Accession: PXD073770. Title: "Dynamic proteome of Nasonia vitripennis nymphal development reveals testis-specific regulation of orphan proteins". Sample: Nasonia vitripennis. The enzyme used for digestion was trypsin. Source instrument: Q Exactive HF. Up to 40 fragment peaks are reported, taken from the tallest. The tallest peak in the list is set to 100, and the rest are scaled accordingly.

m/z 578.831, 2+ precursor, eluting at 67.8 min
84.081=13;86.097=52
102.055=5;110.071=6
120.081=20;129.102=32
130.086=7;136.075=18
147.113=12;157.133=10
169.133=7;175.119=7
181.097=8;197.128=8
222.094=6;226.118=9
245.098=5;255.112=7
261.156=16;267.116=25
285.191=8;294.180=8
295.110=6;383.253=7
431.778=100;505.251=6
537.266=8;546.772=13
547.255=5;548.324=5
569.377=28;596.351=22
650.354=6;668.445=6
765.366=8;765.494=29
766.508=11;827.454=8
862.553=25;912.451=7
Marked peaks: {"431.778": "y8^2", "86.097": "L/I immonium", "765.494": "y7", "569.377": "y5", "267.116": "a2", "862.553": "y8", "136.075": "Y immonium", "197.128": "int PV", "294.180": "int PPV", "285.191": "y5^2", "175.119": "y1", "169.133": "int PV-CO", "383.253": "y7^2", "295.110": "b2", "668.445": "y6"}
What it could be:
1. MYPPVPIIAR - 99%
Monoisotopic mass: 1155.6474 Da | Matched intensity: 57% | Cleavages seen: 5 of 9 | Species: Nasonia vitripennis